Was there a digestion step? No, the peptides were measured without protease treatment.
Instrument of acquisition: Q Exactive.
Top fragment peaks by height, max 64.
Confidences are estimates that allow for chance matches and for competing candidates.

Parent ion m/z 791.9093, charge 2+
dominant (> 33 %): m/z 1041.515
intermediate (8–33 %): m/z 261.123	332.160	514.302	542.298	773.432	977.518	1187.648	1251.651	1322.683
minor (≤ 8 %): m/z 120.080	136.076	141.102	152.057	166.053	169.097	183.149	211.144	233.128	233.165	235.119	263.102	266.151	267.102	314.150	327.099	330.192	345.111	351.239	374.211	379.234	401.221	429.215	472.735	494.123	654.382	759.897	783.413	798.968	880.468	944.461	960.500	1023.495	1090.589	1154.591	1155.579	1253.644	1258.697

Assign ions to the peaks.
immonium Y (136.076); PA-28 internal (141.102); y1 (166.053); PA internal (169.097); PI-28 internal (183.149); PI internal (211.144); a2 (233.128); b2 (261.123); PAP internal (266.151); y2 (267.102); b3-18 (314.150); b3 (332.160); PAPI internal (379.234); a4 (401.221); b4 (429.215); y9(2+) (472.735); a5 (514.302); b5 (542.298); y8-64 (783.413); y9-64 (880.468); y9 (944.461); y10-64 (977.518); y10-18 (1023.495); y10 (1041.515); y11 (1154.591); y12-64 (1187.648); y12 (1251.651); y13-64 (1258.697); y13 (1322.683)

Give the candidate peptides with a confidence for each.
YPAPIPPPRGNGVTM(ox)
Confidence: 0.99

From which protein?
Myelin-associated neurite-outgrowth inhibitor (FAM168B, A1KXE4), residues 132 to 146.

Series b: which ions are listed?
b2, b3, b4 and b5.